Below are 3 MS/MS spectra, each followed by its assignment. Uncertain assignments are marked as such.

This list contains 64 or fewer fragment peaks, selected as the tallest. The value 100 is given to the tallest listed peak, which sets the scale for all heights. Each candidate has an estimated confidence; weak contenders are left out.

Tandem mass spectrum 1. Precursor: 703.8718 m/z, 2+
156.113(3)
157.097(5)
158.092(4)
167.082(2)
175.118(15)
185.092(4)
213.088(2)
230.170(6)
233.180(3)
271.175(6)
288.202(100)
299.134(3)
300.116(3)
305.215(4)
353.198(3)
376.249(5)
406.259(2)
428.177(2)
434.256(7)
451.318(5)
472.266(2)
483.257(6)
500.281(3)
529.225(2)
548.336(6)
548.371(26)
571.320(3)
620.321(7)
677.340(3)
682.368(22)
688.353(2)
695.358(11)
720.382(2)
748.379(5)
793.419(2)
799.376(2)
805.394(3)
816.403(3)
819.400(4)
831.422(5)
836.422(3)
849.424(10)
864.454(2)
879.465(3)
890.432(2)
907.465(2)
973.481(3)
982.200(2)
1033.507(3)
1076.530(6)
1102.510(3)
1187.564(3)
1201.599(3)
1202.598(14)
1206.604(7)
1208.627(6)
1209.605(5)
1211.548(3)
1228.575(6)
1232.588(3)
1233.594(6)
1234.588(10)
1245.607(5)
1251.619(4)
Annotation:
158.092	y1-NH3
175.118	y1
185.092	internal-PD-CO
213.088	internal-PD
271.175	y2-NH3
288.202	y2
305.215	intact tag
406.259	a1
434.256	b1
483.257	y4-NH3
500.281	y4
571.320	y5
688.353	b3-NH3
695.358	precursor-NH3^2
799.376	y7-NH3
816.403	y7
819.400	b4-NH3
836.422	b4
879.465	a5
890.432	b5-NH3
907.465	b5
973.481	y8
1102.510	b7-NH3
ID: [TMTpro]-ER[Deamidated]NMAPDLR (tentative, 60%); or [TMTpro]-ERN[Deamidated]MAPDLR (speculative, 25%)
Species: Homo sapiens
Observed mass: 1405.729 Da

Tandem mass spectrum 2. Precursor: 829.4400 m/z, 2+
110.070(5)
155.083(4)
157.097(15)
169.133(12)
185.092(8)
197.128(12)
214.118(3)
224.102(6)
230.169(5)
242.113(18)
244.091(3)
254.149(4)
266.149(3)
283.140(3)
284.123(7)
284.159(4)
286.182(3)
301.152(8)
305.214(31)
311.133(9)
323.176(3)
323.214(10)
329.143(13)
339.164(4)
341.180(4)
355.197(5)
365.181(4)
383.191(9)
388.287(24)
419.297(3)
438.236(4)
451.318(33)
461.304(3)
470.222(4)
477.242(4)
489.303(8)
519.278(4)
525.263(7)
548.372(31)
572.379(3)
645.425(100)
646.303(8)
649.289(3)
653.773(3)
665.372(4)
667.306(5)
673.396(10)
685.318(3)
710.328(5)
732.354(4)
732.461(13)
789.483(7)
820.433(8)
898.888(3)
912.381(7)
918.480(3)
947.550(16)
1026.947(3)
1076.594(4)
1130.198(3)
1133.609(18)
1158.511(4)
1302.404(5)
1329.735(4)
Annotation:
155.083	internal-PG
157.097	a2
169.133	internal-PV-CO
185.092	b2
197.128	internal-PV
214.118	a3
224.102	b3-H2O
242.113	b3
244.091	internal-GEG
254.149	internal-PVG
266.149	internal-SPV-H2O
284.159	internal-SPV
301.152	a4
305.214	intact tag
311.133	b4-H2O
329.143	b4
339.164	internal-PGSP
341.180	internal-GSPV
383.191	internal-PVGE
438.236	internal-PGSPV
451.318	y1
525.263	b6
548.372	y2
645.425	y3
665.372	y11^2
732.461	y4
789.483	y5
820.433	precursor-H2O^2
947.550	y7
1076.594	y8
1133.609	y9
1329.735	y11
ID: SPGSPVGEGTGSPPK[TMTpro] (firm, 99%)
Elemental formula: C65[13C]7H117N17[15N]2O25
Intensity explained: 71%
Bonds covered: 11 of 14
Species: Homo sapiens
Observed mass: 1656.865 Da

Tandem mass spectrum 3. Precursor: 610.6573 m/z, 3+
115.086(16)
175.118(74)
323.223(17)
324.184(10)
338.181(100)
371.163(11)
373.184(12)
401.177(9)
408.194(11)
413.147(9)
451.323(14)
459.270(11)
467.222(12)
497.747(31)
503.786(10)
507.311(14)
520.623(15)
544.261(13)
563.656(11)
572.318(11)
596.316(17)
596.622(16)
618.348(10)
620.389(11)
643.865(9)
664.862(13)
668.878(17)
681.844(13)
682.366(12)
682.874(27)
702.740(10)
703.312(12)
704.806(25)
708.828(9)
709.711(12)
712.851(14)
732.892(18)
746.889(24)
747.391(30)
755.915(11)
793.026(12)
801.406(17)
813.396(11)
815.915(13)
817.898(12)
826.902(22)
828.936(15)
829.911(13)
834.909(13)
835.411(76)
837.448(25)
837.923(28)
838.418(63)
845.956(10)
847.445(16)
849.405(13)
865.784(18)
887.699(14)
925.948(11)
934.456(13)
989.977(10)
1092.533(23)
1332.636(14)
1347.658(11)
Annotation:
175.118	y1
338.181	y2
373.184	internal-TDR
401.177	internal-DRE
467.222	y3
497.747	y7^2
507.311	b2
620.389	b3
682.366	b9^2
712.851	y11^2
746.889	b10^2
747.391	b10^2 M+1
ID: [TMTpro]-TTLTDRELEEYR (firm, 99%)
Elemental formula: C72[13C]7H129N19[15N]2O28
Intensity explained: 29%
Bonds covered: 7 of 11
Species: Homo sapiens
Observed mass: 1828.950 Da

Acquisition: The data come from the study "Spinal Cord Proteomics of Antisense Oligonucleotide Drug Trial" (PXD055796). Sample source (organism): Homo sapiens. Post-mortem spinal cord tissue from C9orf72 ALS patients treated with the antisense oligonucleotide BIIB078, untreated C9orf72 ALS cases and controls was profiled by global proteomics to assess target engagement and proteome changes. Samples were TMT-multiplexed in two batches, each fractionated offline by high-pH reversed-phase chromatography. The sample: run type: fraction series; material: spinal cord tissue; extract: high-pH reversed-phase peptide fraction; fraction: 43. Peptides were generated by digestion with trypsin. Fragmentation was carried out by HCD, with Orbitrap Astral as the instrument.